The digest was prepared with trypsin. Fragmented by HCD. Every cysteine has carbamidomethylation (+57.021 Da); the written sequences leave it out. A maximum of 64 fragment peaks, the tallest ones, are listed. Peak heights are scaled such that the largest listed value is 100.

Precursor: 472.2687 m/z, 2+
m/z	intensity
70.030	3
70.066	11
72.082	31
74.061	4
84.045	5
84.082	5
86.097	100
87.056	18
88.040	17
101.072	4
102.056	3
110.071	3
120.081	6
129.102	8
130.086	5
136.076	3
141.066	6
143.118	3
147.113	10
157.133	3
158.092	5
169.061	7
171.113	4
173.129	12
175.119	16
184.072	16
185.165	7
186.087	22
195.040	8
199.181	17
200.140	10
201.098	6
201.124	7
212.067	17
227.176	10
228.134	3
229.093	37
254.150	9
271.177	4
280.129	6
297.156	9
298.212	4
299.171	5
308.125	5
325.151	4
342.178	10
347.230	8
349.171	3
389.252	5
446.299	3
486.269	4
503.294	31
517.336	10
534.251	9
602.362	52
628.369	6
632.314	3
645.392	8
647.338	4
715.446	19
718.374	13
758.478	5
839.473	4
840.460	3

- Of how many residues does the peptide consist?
  8 residues.

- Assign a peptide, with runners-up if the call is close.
  - NNIVNTLR | firm, 99%

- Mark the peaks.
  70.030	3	unassigned
70.066	11	unassigned
72.082	31	Imm-V
74.061	4	Imm-T
84.045	5	unassigned
84.082	5	unassigned
86.097	100	Imm-L/I
87.056	18	a1
88.040	17	unassigned
101.072	4	unassigned
102.056	3	unassigned
110.071	3	unassigned
120.081	6	unassigned
129.102	8	unassigned
130.086	5	unassigned
136.076	3	unassigned
141.066	6	unassigned
143.118	3	unassigned
147.113	10	unassigned
157.133	3	unassigned
158.092	5	y1-17
169.061	7	unassigned
171.113	4	unassigned
173.129	12	unassigned
175.119	16	y1
184.072	16	unassigned
185.165	7	unassigned
186.087	22	unassigned
195.040	8	unassigned
199.181	17	unassigned
200.140	10	internal NI-28
201.098	6	a2
201.124	7	unassigned
212.067	17	b2-17
227.176	10	unassigned
228.134	3	internal NI
229.093	37	b2
254.150	9	unassigned
271.177	4	y2-17
280.129	6	unassigned
297.156	9	unassigned
298.212	4	unassigned
299.171	5	unassigned
308.125	5	unassigned
325.151	4	b3-17
342.178	10	b3
347.230	8	unassigned
349.171	3	unassigned
389.252	5	y3
446.299	3	unassigned
486.269	4	y4-17
503.294	31	y4
517.336	10	unassigned
534.251	9	unassigned
602.362	52	y5
628.369	6	unassigned
632.314	3	unassigned
645.392	8	unassigned
647.338	4	unassigned
715.446	19	y6
718.374	13	unassigned
758.478	5	unassigned
839.473	4	unassigned
840.460	3	unassigned
Likely co-fragmented peptide: ANIQAVSLK, charge 2, m/z 472.28; its peaks: y1 147.113, b2 186.087, b3 299.171, y3 347.230, y4 446.299, y5 517.336, y6 645.392, y7 758.478